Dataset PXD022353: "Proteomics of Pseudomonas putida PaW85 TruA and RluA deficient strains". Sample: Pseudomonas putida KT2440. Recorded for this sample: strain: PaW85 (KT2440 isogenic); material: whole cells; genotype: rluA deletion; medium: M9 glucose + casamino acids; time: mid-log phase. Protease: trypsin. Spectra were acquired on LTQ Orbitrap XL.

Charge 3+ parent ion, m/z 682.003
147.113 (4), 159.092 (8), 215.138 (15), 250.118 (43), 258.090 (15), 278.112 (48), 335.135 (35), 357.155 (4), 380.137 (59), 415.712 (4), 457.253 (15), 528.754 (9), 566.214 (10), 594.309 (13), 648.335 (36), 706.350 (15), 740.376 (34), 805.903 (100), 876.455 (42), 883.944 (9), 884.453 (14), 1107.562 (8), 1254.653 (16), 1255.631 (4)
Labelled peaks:
| m/z | ion |
|---|---|
| 147.11 | y1 |
| 250.12 | a2 |
| 258.09 | PC(+57.02) internal |
| 278.11 | b2 |
| 335.14 | b3 |
| 805.90 | y13^2 |
| 883.94 | y15^2 |
| 884.45 | y15^2 isotope |
| 1107.56 | y9 |
| 1254.65 | y10 |
Shortlist:
1) NYGVPC(+57.02)VFSSEQLRYPK (very likely, 90%)
Modified residues: carbamidomethylation on C6 | Intensity explained: 52% | From protein: tRNA threonylcarbamoyladenosine dehydratase (tcdA, Q88MP3) | Position in protein: 195-211 | Organism: Pseudomonas putida | Residues whose order the peaks leave open: N1-Y2, P5-V7, S9-P16